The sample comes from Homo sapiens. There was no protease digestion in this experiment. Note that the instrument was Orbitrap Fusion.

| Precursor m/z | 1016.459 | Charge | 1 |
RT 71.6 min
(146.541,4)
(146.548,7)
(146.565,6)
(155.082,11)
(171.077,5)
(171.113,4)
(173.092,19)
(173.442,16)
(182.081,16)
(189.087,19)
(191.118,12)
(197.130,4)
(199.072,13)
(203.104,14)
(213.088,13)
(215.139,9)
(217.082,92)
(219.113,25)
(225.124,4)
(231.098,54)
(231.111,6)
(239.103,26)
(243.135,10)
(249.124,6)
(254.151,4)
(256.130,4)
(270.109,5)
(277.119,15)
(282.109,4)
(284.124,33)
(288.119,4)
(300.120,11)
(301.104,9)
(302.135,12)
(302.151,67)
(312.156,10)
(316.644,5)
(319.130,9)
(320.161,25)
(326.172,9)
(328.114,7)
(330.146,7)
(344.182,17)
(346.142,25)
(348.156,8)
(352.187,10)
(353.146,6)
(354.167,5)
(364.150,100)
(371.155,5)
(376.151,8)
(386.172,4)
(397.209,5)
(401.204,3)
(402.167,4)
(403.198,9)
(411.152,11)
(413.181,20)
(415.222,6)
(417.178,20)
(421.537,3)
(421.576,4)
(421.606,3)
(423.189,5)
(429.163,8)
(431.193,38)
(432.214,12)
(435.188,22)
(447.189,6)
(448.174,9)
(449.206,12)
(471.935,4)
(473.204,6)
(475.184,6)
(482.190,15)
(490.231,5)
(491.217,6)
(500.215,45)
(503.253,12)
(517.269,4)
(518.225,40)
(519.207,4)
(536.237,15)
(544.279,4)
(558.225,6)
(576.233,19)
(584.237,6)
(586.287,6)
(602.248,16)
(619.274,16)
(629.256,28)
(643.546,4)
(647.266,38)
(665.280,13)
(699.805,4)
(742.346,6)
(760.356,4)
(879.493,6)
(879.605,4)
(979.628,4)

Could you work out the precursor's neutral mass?
In daltons, 1015.452, from (m/z − 1.00728) × 1.

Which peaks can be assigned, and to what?
182.081 = y1, 239.103 = y2, 352.187 = y3, 217.082 = b2, 364.150 = b3, 435.188 = b4, 536.237 = b5, 665.280 = b6, 417.178 = b4-H2O, 518.225 = b5-H2O, 647.266 = b6-H2O, 760.356 = b7-H2O, 189.087 = a2, 284.124 = internal-ATE-H2O, 302.135 = internal-ATE, 302.151 = internal-FAT-H2O, 320.161 = internal-FAT, 326.172 = internal-TEL-H2O, 330.146 = internal-EFA-H2O, 344.182 = internal-TEL, 348.156 = internal-EFA, 401.204 = internal-TELG, 415.222 = internal-ATEL, 449.206 = internal-EFAT

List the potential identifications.
SEFATELGY 99%

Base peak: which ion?
The ion b3 accounts for m/z 364.150: the first 3 residues (SEF), charge 1+.